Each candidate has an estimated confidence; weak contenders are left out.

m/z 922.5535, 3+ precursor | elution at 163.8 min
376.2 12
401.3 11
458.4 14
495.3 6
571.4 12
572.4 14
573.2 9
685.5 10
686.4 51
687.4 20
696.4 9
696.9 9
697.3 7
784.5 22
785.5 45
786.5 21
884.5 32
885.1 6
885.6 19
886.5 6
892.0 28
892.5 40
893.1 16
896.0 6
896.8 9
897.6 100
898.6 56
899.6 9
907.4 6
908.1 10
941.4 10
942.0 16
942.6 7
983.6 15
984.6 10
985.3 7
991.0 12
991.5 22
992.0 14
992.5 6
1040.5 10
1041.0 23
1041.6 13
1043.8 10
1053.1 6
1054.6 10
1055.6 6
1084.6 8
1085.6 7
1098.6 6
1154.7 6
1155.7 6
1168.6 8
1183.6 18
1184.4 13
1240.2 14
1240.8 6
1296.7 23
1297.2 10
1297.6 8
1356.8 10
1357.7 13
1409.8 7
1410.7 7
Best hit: (tmtpro)-APVIVIPQSSISTNAVVVDLGLIR, almost certain, 99%
Elemental formula: C119[13C]7H218N30[15N]2O36 | Calculated mass: 2764.6387 Da | Explained intensity: 66% | Bonds covered: 17 of 23 | Protein: Intermembrane lipid transfer protein VPS13C (VPS13C, Q709C8) | Species: Homo sapiens | Precursor neutral mass: 2764.639 Da
Peak annotations: 897.6 is b6, 898.6 is b6 isotope, 686.4 is y6, 785.5 is y7, 892.5 is b15++, 884.5 is y8, 1296.7 is b10, 784.5 is b5, 786.5 is y7 isotope, 687.4 is y6 isotope, 1183.6 is b21++, 942.0 is b16++, 983.6 is y9, 458.4 is y4, 1240.2 is b22++, 992.0 is y19++, 572.4 is b3, 1041.6 is y20++, 376.2 is b1, 991.0 is b17++, 571.4 is y5, 401.3 is y3, 685.5 is b4, 1054.6 is y10, 1356.8 is y13, 1040.5 is b18++, 984.6 is y9 isotope, 1168.6 is y11, 1409.8 is b11, 1055.6 is y10 isotope, 1154.7 is b20++

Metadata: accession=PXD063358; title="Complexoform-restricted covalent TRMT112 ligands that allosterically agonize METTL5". Sample source (organism): Homo sapiens. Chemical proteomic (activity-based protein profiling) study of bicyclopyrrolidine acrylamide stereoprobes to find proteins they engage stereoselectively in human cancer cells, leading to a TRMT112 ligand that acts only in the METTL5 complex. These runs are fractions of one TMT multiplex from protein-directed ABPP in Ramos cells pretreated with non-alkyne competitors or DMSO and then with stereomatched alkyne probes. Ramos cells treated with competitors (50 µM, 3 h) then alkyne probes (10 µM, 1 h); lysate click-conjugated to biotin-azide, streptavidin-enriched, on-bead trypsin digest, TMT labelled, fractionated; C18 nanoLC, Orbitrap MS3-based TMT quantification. Recorded for this sample: strain: Ramos; material: cells; extract: streptavidin enrichment of probe-labelled proteins (protein-directed ABPP); method: TMT multiplex, MS3, Orbitrap; multiplexed conditions: DMSO or competitors FWG-1A, FWG-1B, FWG-2A, FWG-2B (50 µM, 3 h) followed by alkyne probes FWG-3A, FWG-3B, FWG-4A, FWG-4B (10 µM, 1 h); fraction: 10. Enzyme: trypsin. These are CID spectra. Fragment m/z values are accurate only to about 0.5.